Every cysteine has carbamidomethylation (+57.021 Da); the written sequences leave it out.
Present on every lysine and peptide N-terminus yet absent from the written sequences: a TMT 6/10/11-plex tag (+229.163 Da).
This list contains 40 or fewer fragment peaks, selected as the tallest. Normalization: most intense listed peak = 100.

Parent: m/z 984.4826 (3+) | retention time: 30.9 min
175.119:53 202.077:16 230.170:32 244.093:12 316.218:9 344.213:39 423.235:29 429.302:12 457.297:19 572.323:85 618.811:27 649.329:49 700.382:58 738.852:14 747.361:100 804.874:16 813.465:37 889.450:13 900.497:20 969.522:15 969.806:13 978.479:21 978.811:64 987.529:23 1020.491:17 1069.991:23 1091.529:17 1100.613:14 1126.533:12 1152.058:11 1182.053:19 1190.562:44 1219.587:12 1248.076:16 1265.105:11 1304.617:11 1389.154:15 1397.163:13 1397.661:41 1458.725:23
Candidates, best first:
1) NLDQISSINEDQEQAMTRPETFR | 99%
PTMs: only the fixed ones | Calculated monoisotopic mass: 2950.4294 Da | Backbone bonds with an ion: 14 of 22 | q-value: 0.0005 | From protein: RagB/SusD family nutrient uptake outer membrane protein (EU348_04205, A0A411DJG9) | Measured neutral mass: 2950.426 Da | Order not shown by the fragments: N9-E10, Q12-E13, Q14-R18, P19-E20, T21-F22
Marked peaks: 747.361 = y12^2, 572.323 = b3, 978.811 = precursor-NH3^3, 700.382 = b4, 175.119 = y1, 649.329 = y5, 1190.562 = y20^2, 344.213 = b1, 813.465 = b5, 230.170 = cleaved tag, 423.235 = y3, 618.811 = y10^2, 987.529 = b7, 1458.725 = b11, 1069.991 = y18^2, 978.479 = precursor-H2O^3, 900.497 = b6, 1182.053 = y20-NH3^2, 457.297 = b2, 1091.529 = y9-NH3, 1020.491 = y8-NH3, 804.874 = y13^2, 1248.076 = y21^2, 969.522 = b7-H2O, 1389.154 = b22^2, 738.852 = y12-NH3^2, 1100.613 = b8, 889.450 = y7-NH3, 1126.533 = y19^2, 429.302 = a2, 1219.587 = y10-NH3, 244.093 = int(DQ), 1304.617 = y22^2, 1152.058 = b18^2, 1265.105 = b20^2, 316.218 = a1

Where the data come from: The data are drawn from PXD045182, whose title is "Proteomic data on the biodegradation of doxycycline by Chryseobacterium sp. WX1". Species: Chryseobacterium sp. P567. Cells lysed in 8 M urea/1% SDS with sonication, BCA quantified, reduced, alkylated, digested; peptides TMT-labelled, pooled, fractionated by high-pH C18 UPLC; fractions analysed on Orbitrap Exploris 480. Recorded for this sample: strain: WX1; material: cells; time: 24 h; medium: doxycycline degradation medium. The enzyme used for digestion was trypsin. The instrument in this experiment was Orbitrap Exploris 480; ions were fragmented by HCD.